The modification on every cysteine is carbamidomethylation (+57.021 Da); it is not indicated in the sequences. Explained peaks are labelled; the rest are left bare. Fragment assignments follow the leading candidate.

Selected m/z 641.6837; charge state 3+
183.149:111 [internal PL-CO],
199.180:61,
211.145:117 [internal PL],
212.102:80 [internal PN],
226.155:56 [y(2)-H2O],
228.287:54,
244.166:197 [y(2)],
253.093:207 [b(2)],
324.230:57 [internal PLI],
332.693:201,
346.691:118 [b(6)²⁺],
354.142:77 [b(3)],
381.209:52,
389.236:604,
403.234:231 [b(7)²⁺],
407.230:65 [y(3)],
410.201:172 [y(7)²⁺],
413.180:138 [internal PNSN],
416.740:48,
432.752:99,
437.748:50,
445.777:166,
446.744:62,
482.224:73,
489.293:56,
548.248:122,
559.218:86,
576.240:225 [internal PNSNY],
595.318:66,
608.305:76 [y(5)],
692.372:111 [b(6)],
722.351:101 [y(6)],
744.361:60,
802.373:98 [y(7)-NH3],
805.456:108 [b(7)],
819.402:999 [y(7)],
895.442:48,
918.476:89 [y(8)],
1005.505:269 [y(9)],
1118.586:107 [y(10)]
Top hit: HDTKPLIISVPNSNYPK - very high
Calculated monoisotopic mass: 1922.0262 Da
Precursor error: +1.6 ppm
Backbone bonds with an ion: 11 of 16
Protein: Uncharacterized protein (A0A8R2M5H8)
Residues: 256-272
Protein's organism: Bombyx mori
Observed mass: 1922.029 Da
Order not fixed by the main ion series: H1-D2, K4-L6, S13-N14, P16-K17

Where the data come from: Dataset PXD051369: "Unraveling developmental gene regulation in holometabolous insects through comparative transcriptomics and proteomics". Organism: Bombyx mori. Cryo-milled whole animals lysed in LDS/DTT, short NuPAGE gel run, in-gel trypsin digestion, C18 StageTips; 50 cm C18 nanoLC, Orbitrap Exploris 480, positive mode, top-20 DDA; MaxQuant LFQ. Experimental condition: material: whole animal; time: pupa, day 3 post-pupation; stage: pupa. Peptides were generated by digestion with trypsin. These are HCD spectra acquired on Orbitrap Exploris 480.